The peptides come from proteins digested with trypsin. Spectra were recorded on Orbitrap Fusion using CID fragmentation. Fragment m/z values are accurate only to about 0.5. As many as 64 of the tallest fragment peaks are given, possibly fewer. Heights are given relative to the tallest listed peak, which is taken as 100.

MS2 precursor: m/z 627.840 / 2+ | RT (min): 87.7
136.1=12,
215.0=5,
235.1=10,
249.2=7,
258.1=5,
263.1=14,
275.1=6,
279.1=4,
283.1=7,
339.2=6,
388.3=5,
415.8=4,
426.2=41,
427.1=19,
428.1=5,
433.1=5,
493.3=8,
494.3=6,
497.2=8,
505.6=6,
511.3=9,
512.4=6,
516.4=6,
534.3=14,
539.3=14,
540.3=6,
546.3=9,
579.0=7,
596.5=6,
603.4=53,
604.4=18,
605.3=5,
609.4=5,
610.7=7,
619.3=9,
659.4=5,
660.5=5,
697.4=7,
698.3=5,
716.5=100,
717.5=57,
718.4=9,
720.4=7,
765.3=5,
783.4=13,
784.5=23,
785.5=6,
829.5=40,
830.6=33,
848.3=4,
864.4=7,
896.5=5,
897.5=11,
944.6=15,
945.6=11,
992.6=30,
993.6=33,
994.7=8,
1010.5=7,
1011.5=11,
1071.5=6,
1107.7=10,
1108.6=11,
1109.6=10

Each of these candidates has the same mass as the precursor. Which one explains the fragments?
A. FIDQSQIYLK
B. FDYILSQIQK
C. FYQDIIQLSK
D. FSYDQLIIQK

B, i.e. FDYILSQIQK.

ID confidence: 99%
Interpreted peaks: 136.1 Imm-Y; 235.1 a2; 258.1 y2-NH3; 263.1 b2; 275.1 y2; 388.3 y3; 426.2 b3; 497.2 y8²⁺; 511.3 a4; 516.4 y4; 539.3 b4; 540.3 b4+i; 603.4 y5; 604.4 y5+i; 716.5 y6; 717.5 y6+i; 829.5 y7; 992.6 y8; 1107.7 y9; 1108.6 b9